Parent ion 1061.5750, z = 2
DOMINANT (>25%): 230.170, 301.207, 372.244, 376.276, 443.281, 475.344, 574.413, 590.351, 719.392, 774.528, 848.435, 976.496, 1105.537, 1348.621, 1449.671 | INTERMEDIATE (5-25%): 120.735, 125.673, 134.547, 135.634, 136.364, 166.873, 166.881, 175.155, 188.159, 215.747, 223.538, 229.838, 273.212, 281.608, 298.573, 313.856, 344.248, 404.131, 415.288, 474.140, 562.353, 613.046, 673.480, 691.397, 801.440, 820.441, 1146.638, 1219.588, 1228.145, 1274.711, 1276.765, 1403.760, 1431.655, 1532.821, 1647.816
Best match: unidentified
Precursor neutral mass: 2121.135 Da

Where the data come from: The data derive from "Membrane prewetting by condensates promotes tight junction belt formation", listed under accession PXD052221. Taxonomy: Canis lupus familiaris. Sample conditions: strain: MDCK-II. Enzyme used for proteolysis: trypsin. The peptides were measured on Orbitrap Fusion Lumos.